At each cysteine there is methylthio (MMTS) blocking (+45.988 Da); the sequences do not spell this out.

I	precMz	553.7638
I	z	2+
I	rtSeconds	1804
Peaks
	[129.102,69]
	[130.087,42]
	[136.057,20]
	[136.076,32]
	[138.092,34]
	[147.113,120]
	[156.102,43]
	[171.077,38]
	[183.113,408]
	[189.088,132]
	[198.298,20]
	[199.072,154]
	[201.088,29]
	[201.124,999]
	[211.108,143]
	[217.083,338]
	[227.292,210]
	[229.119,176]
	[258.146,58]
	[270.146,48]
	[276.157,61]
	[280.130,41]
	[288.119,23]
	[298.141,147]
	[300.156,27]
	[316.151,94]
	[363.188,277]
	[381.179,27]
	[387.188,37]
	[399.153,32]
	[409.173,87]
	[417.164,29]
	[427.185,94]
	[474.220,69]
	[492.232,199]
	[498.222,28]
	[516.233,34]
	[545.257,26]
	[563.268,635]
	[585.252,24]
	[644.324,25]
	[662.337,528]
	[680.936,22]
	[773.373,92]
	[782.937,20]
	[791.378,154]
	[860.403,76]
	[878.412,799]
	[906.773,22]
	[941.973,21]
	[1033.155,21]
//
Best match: EVSEVAESEK (confidence 0.99)
Modifications: none
Chemical formula: C45H75N11O21
Precursor error: -0.8 ppm
Explained intensity: 82%
Cleavages seen: 8 of 9
Observed mass: 1105.513 Da
Stretches of unproven order: E1-V2
Marked peaks: a2 = 201.124, y8 = 878.412, y5 = 563.268, y6 = 662.337, int. SE = 217.083, y3 = 363.188, y4 = 492.232, b2 = 229.119, y7 = 791.378, int. SE-18 = 199.072, b3-18 = 298.141, b2-18 = 211.108, int. SE-28 = 189.088, y1 = 147.113, b4-18 = 427.185, b3 = 316.151, y7-18 = 773.373, y8-18 = 860.403, y4-18 = 474.220, y1-18 = 129.102, y2 = 276.157, y2-18 = 258.146, y1-17 = 130.087, y7-18^2 = 387.188, int. AESE = 417.164, int. AE = 201.088, int. EVA = 300.156, parent-17^2 = 545.257, y6-18 = 644.324, int. AES = 288.119

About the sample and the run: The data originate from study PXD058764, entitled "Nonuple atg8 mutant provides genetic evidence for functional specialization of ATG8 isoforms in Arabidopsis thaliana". Sample species: Arabidopsis thaliana. enzyme=trypsin. Instrument used: Orbitrap Exploris 480. Fragmentation used: HCD.